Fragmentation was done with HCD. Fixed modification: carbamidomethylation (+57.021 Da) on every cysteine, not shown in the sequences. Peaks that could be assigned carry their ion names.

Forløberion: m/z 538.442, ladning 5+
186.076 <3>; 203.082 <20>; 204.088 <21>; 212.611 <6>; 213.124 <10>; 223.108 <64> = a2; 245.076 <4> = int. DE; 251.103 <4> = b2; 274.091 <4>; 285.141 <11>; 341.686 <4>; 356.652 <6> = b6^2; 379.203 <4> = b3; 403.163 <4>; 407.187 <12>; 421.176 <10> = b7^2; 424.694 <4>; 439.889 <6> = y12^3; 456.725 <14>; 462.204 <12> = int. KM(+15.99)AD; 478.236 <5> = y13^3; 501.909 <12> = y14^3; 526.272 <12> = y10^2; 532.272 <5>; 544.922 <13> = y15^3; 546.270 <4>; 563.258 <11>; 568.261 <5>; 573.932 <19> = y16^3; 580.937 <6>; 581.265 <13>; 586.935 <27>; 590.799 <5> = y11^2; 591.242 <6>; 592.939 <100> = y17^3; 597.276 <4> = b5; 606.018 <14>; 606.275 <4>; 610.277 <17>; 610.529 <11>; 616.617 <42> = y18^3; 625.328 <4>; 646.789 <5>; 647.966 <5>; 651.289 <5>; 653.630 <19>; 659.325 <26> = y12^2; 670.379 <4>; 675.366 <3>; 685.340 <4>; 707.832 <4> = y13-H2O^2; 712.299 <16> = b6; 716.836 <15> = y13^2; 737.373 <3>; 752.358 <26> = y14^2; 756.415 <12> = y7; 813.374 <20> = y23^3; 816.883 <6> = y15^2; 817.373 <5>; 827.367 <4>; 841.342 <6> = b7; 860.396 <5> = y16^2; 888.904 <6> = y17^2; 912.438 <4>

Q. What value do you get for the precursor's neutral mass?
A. With 1.00728 as the proton mass, (m/z − 1.00728) × 5 = 2687.174 Da.

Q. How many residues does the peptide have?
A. 25 residues long.

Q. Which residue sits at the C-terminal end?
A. That is alanine (A).

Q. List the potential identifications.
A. SYKM(+15.99)ADEAGSEADHEGTHSTKRGHA (0.99)